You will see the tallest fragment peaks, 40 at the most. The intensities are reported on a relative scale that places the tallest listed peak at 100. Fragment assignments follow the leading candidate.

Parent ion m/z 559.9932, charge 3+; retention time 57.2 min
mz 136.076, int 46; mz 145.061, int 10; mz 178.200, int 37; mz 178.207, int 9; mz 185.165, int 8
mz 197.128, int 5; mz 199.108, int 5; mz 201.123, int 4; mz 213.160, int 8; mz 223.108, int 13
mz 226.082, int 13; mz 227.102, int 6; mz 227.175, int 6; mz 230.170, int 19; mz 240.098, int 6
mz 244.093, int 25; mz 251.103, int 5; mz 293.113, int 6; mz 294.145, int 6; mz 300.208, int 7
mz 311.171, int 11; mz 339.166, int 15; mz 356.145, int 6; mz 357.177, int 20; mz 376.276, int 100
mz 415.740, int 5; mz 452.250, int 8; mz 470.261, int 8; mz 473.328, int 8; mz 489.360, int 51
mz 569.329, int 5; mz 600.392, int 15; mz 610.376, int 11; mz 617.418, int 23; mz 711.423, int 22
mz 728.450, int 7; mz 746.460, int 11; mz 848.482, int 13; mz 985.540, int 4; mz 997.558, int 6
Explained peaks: 376.276 is y1; 489.360 is y2; 136.076 is Y immonium; 244.093 is b2; 617.418 is y3; 357.177 is b3; 230.170 is intact tag; 339.166 is b3-H2O; 600.392 is y3-NH3; 223.108 is internal SY-CO; 226.082 is b2-H2O; 746.460 is y4; 470.261 is b4; 213.160 is internal LV; 452.250 is b4-H2O; 185.165 is internal LV-CO; 728.450 is y4-H2O; 293.113 is internal YE; 227.175 is internal IL; 251.103 is internal SY; 569.329 is b5; 201.123 is internal LS
Call: ENILVLSYEQLK[TMT6plex]
Chance of being right: 0.99
Modifications: a TMT 6/10/11-plex tag on K12
Precursor error: +1.5 ppm
Intensity explained: 70%
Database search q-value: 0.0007
From protein: Sulfotransferase 2A8 (Sult2a8, Q8BGL3)
Residues: 177-188
Organism: Mus musculus
Stretches of unproven order: E1-N2, L6-Y8

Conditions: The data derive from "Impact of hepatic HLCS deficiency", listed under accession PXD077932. The sample material stems from Mus musculus. Sample conditions: run type: fraction series; material: liver; genotype: Hlcs floxed; time: 24 h fasted; tmt mix: eGFP-injected control and iCre-injected Hlcs liver knockout; fraction: 1. Cleavage enzyme: trypsin. Spectra were acquired by HCD fragmentation; the instrument was Orbitrap Fusion Lumos.